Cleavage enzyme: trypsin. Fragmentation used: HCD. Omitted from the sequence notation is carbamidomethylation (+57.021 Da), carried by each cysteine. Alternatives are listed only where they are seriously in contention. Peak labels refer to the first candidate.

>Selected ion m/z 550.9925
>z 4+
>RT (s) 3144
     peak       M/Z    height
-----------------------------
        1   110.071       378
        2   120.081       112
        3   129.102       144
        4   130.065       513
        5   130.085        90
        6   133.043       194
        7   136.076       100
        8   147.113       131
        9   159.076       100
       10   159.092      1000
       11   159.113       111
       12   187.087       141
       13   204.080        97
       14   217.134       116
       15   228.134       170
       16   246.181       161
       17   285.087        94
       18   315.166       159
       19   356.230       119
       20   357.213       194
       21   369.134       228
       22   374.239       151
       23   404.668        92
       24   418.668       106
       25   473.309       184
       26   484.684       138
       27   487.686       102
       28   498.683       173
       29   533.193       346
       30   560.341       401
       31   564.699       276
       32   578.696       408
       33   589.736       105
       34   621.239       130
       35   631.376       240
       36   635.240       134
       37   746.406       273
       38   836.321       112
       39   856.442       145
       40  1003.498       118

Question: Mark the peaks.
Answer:
ion	m/z
y1	147.113
y2	246.181
y3	374.239
y4	473.309
y5	560.341
y6	631.376
y7	746.406
b3	369.134
b7	836.321
b7^2	418.668
b8^2	498.683
b9^2	578.696
b10^2	635.240
y1-H2O	129.102
y1-NH3	130.085
y3-H2O	356.230
y3-NH3	357.213
a1	133.043
a2	204.080
internal AS	159.076
internal VQ	228.134
internal SVQ	315.166
imm H	110.071
imm W	159.092

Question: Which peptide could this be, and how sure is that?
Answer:
- CAHWSGHCCLWDASVQVK: 99%

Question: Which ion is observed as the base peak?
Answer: That's imm W at m/z 159.092, in other words the immonium ion of tryptophan.

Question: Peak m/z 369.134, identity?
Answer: m/z 369.134 is b3: the first 3 residues (CAH), charge 1+.

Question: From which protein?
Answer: Uromodulin (UMOD, P07911), residues 248 to 265.

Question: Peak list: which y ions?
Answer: y1, y2, y3, y4, y5, y6 and y7.